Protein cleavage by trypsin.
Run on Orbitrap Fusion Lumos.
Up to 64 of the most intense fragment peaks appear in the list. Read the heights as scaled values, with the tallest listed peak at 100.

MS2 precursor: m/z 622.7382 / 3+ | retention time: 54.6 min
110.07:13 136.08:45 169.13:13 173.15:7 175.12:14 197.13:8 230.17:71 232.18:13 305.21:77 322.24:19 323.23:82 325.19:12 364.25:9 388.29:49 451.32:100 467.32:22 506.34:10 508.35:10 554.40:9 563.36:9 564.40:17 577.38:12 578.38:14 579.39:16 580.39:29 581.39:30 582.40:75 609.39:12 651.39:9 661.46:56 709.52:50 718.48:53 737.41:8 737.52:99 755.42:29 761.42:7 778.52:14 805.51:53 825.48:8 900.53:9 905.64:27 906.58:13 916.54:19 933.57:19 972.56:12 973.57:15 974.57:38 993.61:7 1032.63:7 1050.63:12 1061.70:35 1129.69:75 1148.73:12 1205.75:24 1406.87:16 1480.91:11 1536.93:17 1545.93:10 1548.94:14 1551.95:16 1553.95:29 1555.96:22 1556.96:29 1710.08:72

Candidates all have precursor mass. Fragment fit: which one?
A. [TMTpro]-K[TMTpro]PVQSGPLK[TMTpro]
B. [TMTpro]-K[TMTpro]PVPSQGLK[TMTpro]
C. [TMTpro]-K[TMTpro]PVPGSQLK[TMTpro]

Candidate A.

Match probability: 0.99
Annotation:
451.32,y1+ +K[TMTpro]
564.40,y2+ +L
661.46,y3+ +P
718.48,y4+ +G
805.51,y5+ +S
933.57,y6+ +Q
1032.63,y7+ +V
1129.69,y8+ +P
737.52,b1+ +[TMTpro]-K[TMTpro]
467.32,b3++ +PV
1061.70,b4+ +Q
1148.73,b5+ +S
1205.75,b6+ +G
916.54,y6-NH3+
709.52,a1+
905.64,a3+
325.19,PVQ internal
305.21,whole tag